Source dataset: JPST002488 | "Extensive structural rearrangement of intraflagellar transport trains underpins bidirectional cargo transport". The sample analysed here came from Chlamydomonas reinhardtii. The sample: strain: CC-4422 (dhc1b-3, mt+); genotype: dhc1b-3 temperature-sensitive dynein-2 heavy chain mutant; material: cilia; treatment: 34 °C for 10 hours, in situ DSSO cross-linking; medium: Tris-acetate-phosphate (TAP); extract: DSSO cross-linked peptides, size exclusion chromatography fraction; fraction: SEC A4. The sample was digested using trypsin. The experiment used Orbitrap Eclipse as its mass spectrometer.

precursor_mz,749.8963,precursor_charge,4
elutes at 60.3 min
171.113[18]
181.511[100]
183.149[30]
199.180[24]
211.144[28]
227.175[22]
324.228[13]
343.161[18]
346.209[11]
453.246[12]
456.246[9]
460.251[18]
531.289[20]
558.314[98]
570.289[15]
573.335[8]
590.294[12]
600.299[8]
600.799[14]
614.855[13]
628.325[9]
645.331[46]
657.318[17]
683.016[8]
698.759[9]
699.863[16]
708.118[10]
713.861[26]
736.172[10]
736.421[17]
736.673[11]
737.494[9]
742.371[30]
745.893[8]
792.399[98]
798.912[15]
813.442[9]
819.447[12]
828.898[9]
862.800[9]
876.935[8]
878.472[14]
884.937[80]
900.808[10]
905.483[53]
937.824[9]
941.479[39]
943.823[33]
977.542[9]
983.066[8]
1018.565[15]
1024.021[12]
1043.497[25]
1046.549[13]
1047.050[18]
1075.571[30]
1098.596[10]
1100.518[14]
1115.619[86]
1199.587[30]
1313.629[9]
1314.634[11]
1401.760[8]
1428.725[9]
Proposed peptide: LLAEC[Carbamidomethyl]HYGVGVGGLGLGDLPILFNANAQK, probability 99%
Modifications: carbamidomethylation on C5
Molecular formula: C135H214N36O39S
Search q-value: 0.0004
Neutral mass: 2995.556 Da
Peak identities: {"171.113": "int(GL)", "183.149": "int(LP-CO)", "199.180": "a2", "211.144": "int(LP)", "227.175": "b2", "324.228": "int(LPI)", "343.161": "int(GLGD)", "346.209": "y3", "453.246": "y8++", "460.251": "y4", "531.289": "y5", "558.314": "y10++", "600.299": "b11++", "614.855": "y11++", "645.331": "y6", "657.318": "b13++", "713.861": "b14++", "742.371": "b15++", "792.399": "y7", "798.912": "b16++", "884.937": "b18++", "905.483": "y8", "941.479": "b19++", "977.542": "y20++", "1018.565": "y9", "1043.497": "b9", "1046.549": "b21++", "1047.050": "b21++ isotope", "1098.596": "y10-NH3", "1100.518": "b10", "1115.619": "y10", "1199.587": "b11", "1313.629": "b13", "1314.634": "b13 isotope"}